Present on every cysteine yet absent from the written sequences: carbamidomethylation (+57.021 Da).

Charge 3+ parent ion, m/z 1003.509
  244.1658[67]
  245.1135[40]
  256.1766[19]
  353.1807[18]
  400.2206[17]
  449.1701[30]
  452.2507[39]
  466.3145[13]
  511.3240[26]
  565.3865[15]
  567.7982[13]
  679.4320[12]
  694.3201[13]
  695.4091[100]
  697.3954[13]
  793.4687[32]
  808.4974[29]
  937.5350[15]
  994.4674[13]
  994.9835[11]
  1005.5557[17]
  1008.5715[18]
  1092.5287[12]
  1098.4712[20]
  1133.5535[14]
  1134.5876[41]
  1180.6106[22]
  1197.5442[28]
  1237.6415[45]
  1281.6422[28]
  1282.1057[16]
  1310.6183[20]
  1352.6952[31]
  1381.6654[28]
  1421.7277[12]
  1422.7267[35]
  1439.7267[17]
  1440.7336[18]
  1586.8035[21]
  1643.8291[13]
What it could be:
1. RVPIVNNPDEFASFGQGGDAEIPSPAVPK, very high, 99%
Monoisotopic mass: 3007.5039 Da
Explained intensity: 69%
Taxon: Ectocarpus siliculosus
Observed mass: 3007.505 Da
Residues the ladder does not order: R1-V2, P3-I4, P8-D9, F11-A12, G18-D19, P23-S24, P25-V27, P28-K29
Fragment assignments: {"y2 +PK": 244.17, "y5 +PAV": 511.32, "y7 +PS": 695.41, "y8 +I": 808.50, "y9 +E": 937.54, "y10 +A": 1008.57, "y12 +GD": 1180.61, "y13 +G": 1237.64, "y15 +GQ": 1422.73, "b2 +RV": 256.18, "b4 +PI": 466.31, "b5 +V": 565.39, "b6 +N": 679.43, "b7 +N": 793.47, "b9 +PD": 1005.56, "b10 +E": 1134.59, "b10^2": 567.80, "b12 +FA": 1352.70, "b13 +S": 1439.73, "b14 +F": 1586.80, "b15 +G": 1643.83, "b13-H2O": 1421.73, "internal PSPA": 353.18, "internal PSPAV": 452.25, "b13+i": 1440.73}

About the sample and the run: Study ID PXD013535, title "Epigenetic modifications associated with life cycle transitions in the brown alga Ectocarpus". This sample is of Ectocarpus siliculosus origin. Conditions of this sample: strain: Ec32; material: histones from isolated nuclei; extract: acid-extracted histones, SDS-PAGE gel band, protease digest. Digestion enzyme: trypsin. Precursors were fragmented using HCD; instrument: Q Exactive HF-X.